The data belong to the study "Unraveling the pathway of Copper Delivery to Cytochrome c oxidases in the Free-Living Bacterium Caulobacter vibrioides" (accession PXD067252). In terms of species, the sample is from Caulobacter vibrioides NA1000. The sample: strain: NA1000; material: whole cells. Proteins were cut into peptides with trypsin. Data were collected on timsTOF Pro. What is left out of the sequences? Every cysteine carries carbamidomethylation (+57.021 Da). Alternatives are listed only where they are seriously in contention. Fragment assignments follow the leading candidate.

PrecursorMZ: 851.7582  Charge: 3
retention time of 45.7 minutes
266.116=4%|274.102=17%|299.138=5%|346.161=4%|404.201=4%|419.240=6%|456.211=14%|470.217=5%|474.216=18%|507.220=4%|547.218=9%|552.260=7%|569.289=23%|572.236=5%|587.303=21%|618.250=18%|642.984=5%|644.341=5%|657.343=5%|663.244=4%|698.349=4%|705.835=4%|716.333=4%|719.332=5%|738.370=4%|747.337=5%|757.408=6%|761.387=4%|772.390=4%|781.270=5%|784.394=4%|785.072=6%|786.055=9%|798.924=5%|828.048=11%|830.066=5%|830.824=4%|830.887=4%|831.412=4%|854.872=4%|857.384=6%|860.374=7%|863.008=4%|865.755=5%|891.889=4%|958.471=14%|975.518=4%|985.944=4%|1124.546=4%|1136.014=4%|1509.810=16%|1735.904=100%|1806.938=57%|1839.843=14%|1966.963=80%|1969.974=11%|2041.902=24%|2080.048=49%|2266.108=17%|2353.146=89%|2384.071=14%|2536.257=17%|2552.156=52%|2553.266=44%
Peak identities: y3 = 419.240; y8 = 958.471; y11++ = 657.343; y13 = 1509.810; y15 = 1735.904; y16 = 1806.938; y17 = 1966.963; y18 = 2080.048; y20 = 2266.108; y21 = 2353.146; b5 = 474.216; b6 = 587.303; b7 = 747.337; y20-H2O++ = 1124.546; b5-H2O = 456.211; b6-H2O = 569.289; parent = 2553.266; int(SGE) = 274.102
ID: TVSGELCAPEPVELIDSLSHFPR (confidence 90%)
Share of listed intensity explained: 63%
Backbone bonds with an ion: 10 of 22
From protein: Uncharacterized protein (CCNA_00895, A0A0H3C6K5)
Protein positions: 93-115
Stretches of unproven order: T1-V2, G4-E5, P9-E10, P11-V12, E13-I15, D16-H20, F21-R23